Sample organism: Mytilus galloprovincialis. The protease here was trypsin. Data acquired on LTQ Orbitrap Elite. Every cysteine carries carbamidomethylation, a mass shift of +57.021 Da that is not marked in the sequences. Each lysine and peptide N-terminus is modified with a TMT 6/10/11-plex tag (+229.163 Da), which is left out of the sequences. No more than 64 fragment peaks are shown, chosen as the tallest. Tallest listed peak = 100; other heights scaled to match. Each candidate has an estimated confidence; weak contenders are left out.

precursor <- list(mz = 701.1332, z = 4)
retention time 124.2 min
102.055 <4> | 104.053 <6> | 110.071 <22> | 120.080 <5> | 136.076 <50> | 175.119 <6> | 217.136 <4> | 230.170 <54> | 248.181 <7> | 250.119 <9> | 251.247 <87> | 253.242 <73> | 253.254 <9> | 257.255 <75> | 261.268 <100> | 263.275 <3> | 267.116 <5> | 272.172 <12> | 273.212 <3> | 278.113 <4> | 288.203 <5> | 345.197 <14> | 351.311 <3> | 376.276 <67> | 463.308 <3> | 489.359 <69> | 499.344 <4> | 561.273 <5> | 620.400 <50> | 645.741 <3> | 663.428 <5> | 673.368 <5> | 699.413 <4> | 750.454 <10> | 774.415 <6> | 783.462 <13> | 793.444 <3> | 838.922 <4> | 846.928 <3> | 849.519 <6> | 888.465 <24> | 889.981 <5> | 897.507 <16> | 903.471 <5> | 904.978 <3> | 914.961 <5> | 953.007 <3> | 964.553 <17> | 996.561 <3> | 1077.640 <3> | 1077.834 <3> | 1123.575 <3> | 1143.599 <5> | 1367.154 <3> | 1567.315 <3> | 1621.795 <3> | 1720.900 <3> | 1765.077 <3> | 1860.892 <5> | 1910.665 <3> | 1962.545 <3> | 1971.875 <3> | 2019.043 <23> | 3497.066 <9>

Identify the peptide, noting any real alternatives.
DSEYKGPRDEGIVNYMIK 99%

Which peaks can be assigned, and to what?
102.055: immonium E, 104.053: immonium M, 136.076: immonium Y, 230.170: tag ion, 345.197: b(1), 376.276: y(1), 489.359: y(2), 561.273: b(3), 620.400: y(3), 783.462: y(4), 846.928: b(11)++, 897.507: y(5), 903.471: b(12)++, 953.007: b(13)++, 2019.043: b(14)